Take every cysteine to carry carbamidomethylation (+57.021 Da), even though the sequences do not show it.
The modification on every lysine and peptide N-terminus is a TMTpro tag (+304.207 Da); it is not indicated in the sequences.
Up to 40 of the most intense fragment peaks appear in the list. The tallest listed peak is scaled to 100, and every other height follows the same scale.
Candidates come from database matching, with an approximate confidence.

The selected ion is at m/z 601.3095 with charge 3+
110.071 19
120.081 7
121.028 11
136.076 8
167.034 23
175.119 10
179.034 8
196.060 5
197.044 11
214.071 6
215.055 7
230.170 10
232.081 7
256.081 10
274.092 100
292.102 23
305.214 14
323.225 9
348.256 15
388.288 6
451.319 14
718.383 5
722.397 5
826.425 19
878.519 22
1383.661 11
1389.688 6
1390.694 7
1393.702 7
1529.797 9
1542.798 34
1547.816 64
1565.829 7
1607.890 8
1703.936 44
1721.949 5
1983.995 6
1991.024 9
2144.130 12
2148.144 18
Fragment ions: 175.119 [y1]; 826.425 [b5]; 878.519 [y5-H3PO4]; 120.081 [immonium F]; 305.214 [tag ion]
Peptide: FTTGDAMS[+79.9663]KR - 0.60
Observed mass: 1800.907 Da

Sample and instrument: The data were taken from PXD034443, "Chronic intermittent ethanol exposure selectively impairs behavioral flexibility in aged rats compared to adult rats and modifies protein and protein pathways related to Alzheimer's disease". Species of origin: Rattus norvegicus. Sample details: material: hippocampus; time: aged (70 weeks old at start); extract: phosphopeptide enrichment; tmt mix: ethanol gavage and water gavage rats; fraction: 4. Cleavage enzyme: trypsin. Analysis was carried out on Q Exactive HF.